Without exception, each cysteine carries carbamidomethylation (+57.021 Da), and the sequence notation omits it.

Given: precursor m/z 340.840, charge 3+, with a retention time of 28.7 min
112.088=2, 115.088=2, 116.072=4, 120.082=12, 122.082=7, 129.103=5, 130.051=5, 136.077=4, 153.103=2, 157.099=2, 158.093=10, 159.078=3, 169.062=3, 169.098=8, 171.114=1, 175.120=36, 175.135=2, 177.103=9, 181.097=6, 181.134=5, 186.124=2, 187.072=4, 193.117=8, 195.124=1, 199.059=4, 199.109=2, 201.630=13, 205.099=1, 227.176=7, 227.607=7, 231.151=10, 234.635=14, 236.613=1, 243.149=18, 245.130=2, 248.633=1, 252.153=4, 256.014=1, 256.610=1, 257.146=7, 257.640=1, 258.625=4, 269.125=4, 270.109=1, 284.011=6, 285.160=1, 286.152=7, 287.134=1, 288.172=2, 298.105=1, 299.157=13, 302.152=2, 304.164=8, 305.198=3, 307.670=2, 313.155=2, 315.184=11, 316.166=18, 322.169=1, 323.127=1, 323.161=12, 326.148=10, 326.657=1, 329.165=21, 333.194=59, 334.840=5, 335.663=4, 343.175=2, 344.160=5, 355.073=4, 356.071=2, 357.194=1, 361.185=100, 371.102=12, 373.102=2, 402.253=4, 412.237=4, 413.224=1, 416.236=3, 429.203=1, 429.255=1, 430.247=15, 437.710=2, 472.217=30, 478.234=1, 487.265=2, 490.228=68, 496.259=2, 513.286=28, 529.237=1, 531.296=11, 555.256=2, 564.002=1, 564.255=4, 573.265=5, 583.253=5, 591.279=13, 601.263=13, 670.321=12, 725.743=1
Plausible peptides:
1) KGFPTEGER: 90%
PTMs: none; Formula: C44H69N13O15; Protein match: rRNA methyltransferase 1, mitochondrial (MRM1, Q6IN84); Protein positions: 308-316; Taxon: Homo sapiens
Peak identities: 175.120 is y1; 304.164 is y2; 361.185 is y3; 181.097 is y3^2+; 490.228 is y4; 591.279 is y5; 186.124 is b2; 333.194 is b3; 430.247 is b4; 531.296 is b5; 158.093 is y1-NH3; 286.152 is y2-H2O; 287.134 is y2-NH3; 343.175 is y3-H2O; 344.160 is y3-NH3; 472.217 is y4-H2O; 236.613 is y4-H2O^2+; 573.265 is y5-H2O; 670.321 is y6-H2O; 335.663 is y6-H2O^2+; 437.710 is y8-H2O^2+; 169.098 is b2-NH3; 315.184 is b3-H2O; 316.166 is b3-NH3; 412.237 is b4-H2O; 413.224 is b4-NH3; 513.286 is b5-H2O; 257.146 is b5-H2O^2+; 257.640 is b5-NH3^2+; 305.198 is a3; 402.253 is a4; 334.840 is prec-H2O^3+; 159.078 is int(EG-CO); 169.062 is int(EG-H2O); 171.114 is int(PT-CO); 177.103 is int(GF-CO); 187.072 is int(EG); 199.109 is int(PT); 205.099 is int(GF); 245.130 is int(FP); 302.152 is int(GFP); 112.088 is imm R-NH3; 120.082 is imm F

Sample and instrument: Sample origin: Homo sapiens. The sample was digested using trypsin. Fragmentation by HCD.